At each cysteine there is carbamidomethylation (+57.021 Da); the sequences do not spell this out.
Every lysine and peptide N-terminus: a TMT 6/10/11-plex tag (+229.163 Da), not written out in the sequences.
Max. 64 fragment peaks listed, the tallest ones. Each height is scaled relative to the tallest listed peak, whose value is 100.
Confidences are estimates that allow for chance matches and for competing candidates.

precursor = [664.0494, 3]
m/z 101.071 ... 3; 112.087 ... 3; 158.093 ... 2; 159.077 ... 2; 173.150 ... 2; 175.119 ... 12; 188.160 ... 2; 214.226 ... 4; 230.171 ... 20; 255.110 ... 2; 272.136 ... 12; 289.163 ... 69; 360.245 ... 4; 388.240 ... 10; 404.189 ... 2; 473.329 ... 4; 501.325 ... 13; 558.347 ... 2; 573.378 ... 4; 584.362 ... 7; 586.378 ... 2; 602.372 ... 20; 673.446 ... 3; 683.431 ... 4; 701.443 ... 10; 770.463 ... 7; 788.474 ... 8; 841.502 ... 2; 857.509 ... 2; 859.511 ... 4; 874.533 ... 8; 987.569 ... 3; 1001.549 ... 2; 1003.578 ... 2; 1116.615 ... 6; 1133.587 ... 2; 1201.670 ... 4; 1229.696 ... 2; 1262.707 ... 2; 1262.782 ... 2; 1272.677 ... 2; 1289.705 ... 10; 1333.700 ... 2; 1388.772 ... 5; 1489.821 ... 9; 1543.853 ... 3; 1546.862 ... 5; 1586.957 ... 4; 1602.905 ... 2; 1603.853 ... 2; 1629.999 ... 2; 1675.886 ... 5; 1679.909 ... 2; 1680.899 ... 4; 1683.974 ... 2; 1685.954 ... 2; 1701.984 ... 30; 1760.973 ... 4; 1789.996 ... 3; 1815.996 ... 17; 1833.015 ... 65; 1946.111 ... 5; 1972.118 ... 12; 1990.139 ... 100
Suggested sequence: GTITVSAQELKDNR
Match confidence: very high, 99%
Mass error: +0.2 ppm
Bond coverage: 12 of 13
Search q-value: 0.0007
From protein: Copine-1 (CPNE1, Q99829)
Species: Homo sapiens
Precursor neutral mass: 1989.126 Da
What each peak is:
  175.12 y1
  289.16 y2
  404.19 y3
  874.53 y5
  1003.58 y6
  1289.71 y9
  1388.77 y10
  1489.82 y11
  1602.91 y12
  388.24 b2
  501.33 b3
  602.37 b4
  701.44 b5
  788.47 b6
  859.51 b7
  987.57 b8
  1116.62 b9
  1229.70 b10
  1586.96 b11
  1701.98 b12
  158.09 y1-NH3
  272.14 y2-NH3
  857.51 y5-NH3
  1272.68 y9-NH3
  1685.95 y13-H2O
  584.36 b4-H2O
  683.43 b5-H2O
  770.46 b6-H2O
  841.50 b7-H2O
  1683.97 b12-H2O
  360.25 a2
  473.33 a3
  673.45 a5
  1990.14 precursor
  159.08 int(SA)
  586.38 int(LKD)
  101.07 immonium Q
  112.09 immonium R-NH3
  230.17 cleaved tag

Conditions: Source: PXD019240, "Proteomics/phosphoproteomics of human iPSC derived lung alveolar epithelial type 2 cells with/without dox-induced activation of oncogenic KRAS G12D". The sample was prepared from Homo sapiens. Conditions of this sample: strain: iPSC line with NKX2-1 GFP and SFTPC tdTomato reporters; material: iPSC-derived alveolar epithelial type 2 cells; genotype: doxycycline-inducible KRAS G12D in AAVS1; extract: whole proteome; tmt mix: doxycycline vs vehicle. Cleaved with trypsin. These spectra were measured on Q Exactive HF-X. Fragment m/z values are singly charged equivalents where a charge could be assigned, and as recorded otherwise.